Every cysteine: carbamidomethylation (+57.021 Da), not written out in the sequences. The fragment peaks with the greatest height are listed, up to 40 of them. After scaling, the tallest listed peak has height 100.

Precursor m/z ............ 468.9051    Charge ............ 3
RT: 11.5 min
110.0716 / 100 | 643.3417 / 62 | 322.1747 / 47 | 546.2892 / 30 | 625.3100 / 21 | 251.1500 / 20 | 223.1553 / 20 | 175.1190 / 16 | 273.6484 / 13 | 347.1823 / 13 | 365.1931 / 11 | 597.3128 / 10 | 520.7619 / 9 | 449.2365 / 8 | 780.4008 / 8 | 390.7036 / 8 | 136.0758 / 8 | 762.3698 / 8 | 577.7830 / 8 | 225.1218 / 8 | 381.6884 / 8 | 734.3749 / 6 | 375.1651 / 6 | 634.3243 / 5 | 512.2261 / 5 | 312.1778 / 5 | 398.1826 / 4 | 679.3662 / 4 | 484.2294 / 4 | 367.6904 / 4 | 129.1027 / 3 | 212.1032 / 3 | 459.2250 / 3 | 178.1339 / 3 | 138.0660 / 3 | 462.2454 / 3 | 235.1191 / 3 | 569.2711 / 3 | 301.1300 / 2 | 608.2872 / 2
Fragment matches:
110.0716 H immonium
136.0758 Y immonium
175.1190 y_1
212.1032 internal-NP
223.1553 a_2
225.1218 y_3++
235.1191 internal-HP
251.1500 b_2
273.6484 y_4++
301.1300 internal-YH
312.1778 y_2
322.1747 y_5++
347.1823 b_3-H2O
365.1931 b_3
375.1651 internal-NPY
381.6884 b_6++
390.7036 y_6++
398.1826 internal-PYH
449.2365 y_3
462.2454 b_4
512.2261 internal-NPYH
520.7619 y_8++
546.2892 y_4
569.2711 y_9-NH3++
577.7830 y_9++
597.3128 a_5
608.2872 b_5-NH3
625.3100 b_5
634.3243 y_10++
643.3417 y_5
734.3749 a_6
762.3698 b_6
780.4008 y_6
Likeliest peptide: HLNPYHPPHHR
Confidence: very high
Theoretical neutral mass: 1403.6959 Da; Matched intensity: 95%; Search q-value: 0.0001; Order taken from the database: none

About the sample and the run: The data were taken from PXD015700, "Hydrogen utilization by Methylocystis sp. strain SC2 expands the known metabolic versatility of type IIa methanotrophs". The sample was taken from Methylocystis hydrogenophila. Experimental condition: strain: SC2; material: cells. Digestion protease: trypsin. Instrument: Q Exactive.